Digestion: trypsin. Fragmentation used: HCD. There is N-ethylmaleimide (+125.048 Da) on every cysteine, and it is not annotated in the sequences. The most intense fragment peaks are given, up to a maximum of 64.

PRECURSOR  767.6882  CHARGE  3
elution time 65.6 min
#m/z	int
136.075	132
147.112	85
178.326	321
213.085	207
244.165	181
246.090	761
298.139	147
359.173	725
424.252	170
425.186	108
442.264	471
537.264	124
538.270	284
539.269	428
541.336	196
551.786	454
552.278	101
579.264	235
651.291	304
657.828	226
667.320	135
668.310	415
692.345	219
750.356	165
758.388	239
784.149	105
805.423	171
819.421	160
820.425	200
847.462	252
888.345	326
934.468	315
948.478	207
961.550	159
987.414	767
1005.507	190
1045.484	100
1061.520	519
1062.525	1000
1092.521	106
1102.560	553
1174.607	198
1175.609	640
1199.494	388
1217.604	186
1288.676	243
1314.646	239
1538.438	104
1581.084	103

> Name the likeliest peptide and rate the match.
YNGEHGTEVPDPAELLSTEDK
Chance of being right: 99%

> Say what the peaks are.
m/z 147.11: y1+
m/z 579.26: y5+
m/z 692.35: y6+
m/z 805.42: y7+
m/z 934.47: y8+
m/z 1005.51: y9+
m/z 1102.56: y10+
m/z 551.79: y10++
m/z 1314.65: y12+
m/z 657.83: y12++
m/z 888.35: b8+
m/z 987.41: b9+
m/z 1199.49: b11+
m/z 298.14: int. PAE
m/z 136.08: immonium Y

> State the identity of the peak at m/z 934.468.
That's y8+ at m/z 934.468, in other words the last 8 residues (ELLSTEDK), charge 1+.

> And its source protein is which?
Glycogen [starch] synthase (AAT19DRAFT_9596, A0A2T0A2L6, Rhodotorula toruloides), residues 410 to 430; number of other genes with the same peptide: 2.

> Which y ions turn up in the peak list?
y1, y5, y6, y7, y8, y9, y10 and y12.

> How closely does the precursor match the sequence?
The theoretical m/z is 767.6888, which gives an error of -0.7 ppm.